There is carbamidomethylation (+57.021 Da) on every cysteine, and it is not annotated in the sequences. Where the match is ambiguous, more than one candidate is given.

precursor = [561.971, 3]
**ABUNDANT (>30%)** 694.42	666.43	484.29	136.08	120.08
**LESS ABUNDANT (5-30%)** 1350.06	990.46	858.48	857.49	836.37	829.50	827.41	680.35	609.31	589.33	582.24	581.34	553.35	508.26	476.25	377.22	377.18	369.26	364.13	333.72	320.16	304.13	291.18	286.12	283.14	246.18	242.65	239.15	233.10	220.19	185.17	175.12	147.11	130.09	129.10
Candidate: IVRDPIYFATMMVK - 99%
Formula: C78H126N18O19S2 | Monoisotopic mass: 1682.8888 Da | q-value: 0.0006 | Precursor neutral mass: 1682.891 Da | Order not shown by the fragments: I1-R3
Labelled peaks: 147.11 y1 | 246.18 y2 | 377.22 y3 | 508.26 y4 | 609.31 y5 | 680.35 y6 | 827.41 y7 | 369.26 b3 | 484.29 b4 | 242.65 b4^2 | 581.34 b5 | 291.18 b5^2 | 694.42 b6 | 857.49 b7 | 129.10 y1-H2O | 130.09 y1-NH3 | 185.17 a2 | 553.35 a5 | 666.43 a6 | 233.10 int. TM | 286.12 int. ATM-H2O | 304.13 int. ATM | 320.16 int. FAT | 364.13 int. TMM | 120.08 immonium F | 136.08 immonium Y

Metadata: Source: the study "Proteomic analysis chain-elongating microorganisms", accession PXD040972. The sample: organism: Clostridium kluyveri-dominated enrichment culture; material: cell pellet; medium: mineral medium. The proteins were cleaved with trypsin. These are HCD spectra acquired on Q Exactive.